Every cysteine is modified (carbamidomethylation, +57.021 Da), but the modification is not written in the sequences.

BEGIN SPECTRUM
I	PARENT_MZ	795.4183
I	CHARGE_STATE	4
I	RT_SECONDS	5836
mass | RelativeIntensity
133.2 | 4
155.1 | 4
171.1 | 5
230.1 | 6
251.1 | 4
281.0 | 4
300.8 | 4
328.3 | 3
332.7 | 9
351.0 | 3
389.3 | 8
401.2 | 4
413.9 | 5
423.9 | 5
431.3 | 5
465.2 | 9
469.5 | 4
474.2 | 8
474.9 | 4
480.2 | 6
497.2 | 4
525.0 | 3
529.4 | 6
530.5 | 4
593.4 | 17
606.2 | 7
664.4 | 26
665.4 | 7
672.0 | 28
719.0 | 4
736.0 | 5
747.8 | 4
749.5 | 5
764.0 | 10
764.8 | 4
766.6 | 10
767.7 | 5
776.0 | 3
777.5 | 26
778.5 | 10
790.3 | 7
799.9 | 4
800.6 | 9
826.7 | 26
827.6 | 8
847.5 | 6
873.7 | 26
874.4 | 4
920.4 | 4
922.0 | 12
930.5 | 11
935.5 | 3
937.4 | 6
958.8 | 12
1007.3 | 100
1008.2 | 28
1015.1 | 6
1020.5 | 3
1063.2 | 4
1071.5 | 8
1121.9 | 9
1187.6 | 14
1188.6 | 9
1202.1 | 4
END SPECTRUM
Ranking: {"HIDNLALCTQPGIFSWDRLDPGSALLLR": "very strong, 99%"}
Elemental formula: C142H224N40O41S | Theoretical neutral mass: 3177.6393 Da | Mass error: +1.5 ppm | Matched intensity: 60% | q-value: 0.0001 | Neutral mass: 3177.644 Da | Residues whose order the peaks leave open: H1-I2, D3-N4, T9-Q10, S15-R18, L19-D20, P21-L25, L26-R28
Ions assigned: b2 = 251.1, b6++ = 332.7, b7++ = 389.3, y3 = 401.2, y8++ = 413.9, b4 = 480.2, b5 = 593.4, b6 = 664.4, b6 M+1 = 665.4, y18+++ = 672.0, a7 = 749.5, b7 = 777.5, b7 M+1 = 778.5, y14++ = 799.9, y8 = 826.7, y8 M+1 = 827.6, y15++ = 873.7, b8-NH3 = 920.4, y16++ = 930.5, b8 = 937.4, y17++ = 958.8, y18++ = 1007.3, b9-H2O = 1020.5, b18++ = 1063.2, y20++ = 1121.9

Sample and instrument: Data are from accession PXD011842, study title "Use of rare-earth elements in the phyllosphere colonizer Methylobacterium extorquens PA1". Source species: Methylorubrum extorquens PA1. Experimental condition: strain: PA1; material: bacterial cells. Enzymatic digestion was performed using trypsin. The mass spectrometer used was Orbitrap Fusion, with HCD as the fragmentation method. Fragments were measured at unit resolution, so match them within 0.5 m/z.